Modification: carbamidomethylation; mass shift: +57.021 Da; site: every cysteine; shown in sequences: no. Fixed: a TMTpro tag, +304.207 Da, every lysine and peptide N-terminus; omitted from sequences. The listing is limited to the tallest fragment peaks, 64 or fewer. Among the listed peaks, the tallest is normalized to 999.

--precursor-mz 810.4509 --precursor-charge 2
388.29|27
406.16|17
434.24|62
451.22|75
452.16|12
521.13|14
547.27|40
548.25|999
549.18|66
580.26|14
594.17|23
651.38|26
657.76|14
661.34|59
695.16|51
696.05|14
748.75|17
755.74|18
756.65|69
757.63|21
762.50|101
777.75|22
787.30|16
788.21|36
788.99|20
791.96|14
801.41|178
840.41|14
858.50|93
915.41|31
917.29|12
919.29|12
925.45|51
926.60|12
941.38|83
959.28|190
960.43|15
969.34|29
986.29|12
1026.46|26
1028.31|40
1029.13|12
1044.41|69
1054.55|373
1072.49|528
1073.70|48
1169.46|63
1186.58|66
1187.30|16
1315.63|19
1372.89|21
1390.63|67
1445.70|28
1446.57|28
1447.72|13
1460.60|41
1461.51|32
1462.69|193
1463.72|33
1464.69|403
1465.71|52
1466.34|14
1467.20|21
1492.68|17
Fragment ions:
- 451.22: y1
- 548.25: y2
- 661.34: y3
- 762.50: y4
- 925.45: y5
- 1026.46: y6
- 1186.58: y7
- 594.17: b2
- 695.16: b3
- 858.50: b4
- 959.28: b5
- 1072.49: b6
- 1169.46: b7
- 941.38: b5-H2O
- 1054.55: b6-H2O
- 1044.41: a6
- 801.41: prec-H2O²⁺
- 452.16: y1 13C
- 549.18: y2 13C
- 696.05: b3 13C
- 926.60: y5 13C
- 960.43: b5 13C
Candidates, best first:
  ECTYTIPK | 0.99
Molecular formula: C60[13C]14H120N12[15N]4O21S
Calculated mass: 1618.8886 Da
Precursor error: -0.8 ppm
Intensity explained: 66%
Cleavages seen: 7 of 7
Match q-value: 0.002
Order not fixed by the main ion series: none

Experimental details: The sample originates from Homo sapiens. The peptides result from digestion with trypsin. Peptides were fragmented with CID and the spectra were recorded on Orbitrap Fusion Lumos. MS2 resolution: low (0.5 m/z tolerance).